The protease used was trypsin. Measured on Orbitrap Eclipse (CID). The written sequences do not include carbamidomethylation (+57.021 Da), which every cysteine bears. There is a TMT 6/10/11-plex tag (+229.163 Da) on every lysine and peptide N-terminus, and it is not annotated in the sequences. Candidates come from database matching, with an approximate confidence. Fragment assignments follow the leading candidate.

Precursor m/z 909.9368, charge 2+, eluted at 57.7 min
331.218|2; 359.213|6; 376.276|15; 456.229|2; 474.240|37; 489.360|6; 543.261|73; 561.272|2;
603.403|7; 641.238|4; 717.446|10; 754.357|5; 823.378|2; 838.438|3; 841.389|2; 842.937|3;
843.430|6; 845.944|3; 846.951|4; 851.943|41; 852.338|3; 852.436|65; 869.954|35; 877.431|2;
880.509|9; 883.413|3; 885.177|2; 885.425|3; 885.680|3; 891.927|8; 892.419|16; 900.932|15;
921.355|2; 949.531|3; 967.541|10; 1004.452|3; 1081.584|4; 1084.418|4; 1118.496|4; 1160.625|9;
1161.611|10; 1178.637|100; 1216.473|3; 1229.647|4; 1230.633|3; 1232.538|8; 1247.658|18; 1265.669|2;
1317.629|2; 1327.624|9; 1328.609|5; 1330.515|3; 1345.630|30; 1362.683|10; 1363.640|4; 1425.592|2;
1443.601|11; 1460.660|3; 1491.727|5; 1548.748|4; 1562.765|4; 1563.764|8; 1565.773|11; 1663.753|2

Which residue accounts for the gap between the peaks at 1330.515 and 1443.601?
Subtraction gives 113.086, which matches the residue mass of leucine or isoleucine (L/I) (113.084).

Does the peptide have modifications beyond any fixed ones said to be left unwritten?
Yes - phosphorylation on S3.

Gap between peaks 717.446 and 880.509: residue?
With a residue mass of 163.063, tyrosine (Y) matches the gap of 163.063.

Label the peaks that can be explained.
y1 376.276
y2 489.360
y3 603.403
y4 717.446
y5 880.509
y6 967.541
y7 1081.584
y8 1178.637
y9 1345.630
y10 1460.660
b1 359.213
b2 474.240
b3 641.238
b5 852.338
b8 1216.473
b9 1330.515
b10 1443.601
y6-H2O 949.531
y8-H2O 1160.625
y8-NH3 1161.611
y9-H3PO4 1247.658
y9-H2O 1327.624
y9-NH3 1328.609
y10-H3PO4 1362.683
b2-H2O 456.229
b3-H3PO4 543.261
b5-H3PO4 754.357
b6-H3PO4 841.389
b6-H2O 921.355
b7-H3PO4 1004.452
b7-H2O 1084.418
b8-H3PO4 1118.496
b9-H3PO4 1232.538
b10-H2O 1425.592
a1 331.218
precursor-H2O^2+ 900.932

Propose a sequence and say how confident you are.
1. EDS[Phospho]PNSYNNIK (confidence 99%)

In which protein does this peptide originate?
Flap endonuclease 1 (FEN1, Q7K734), residues 601 to 611.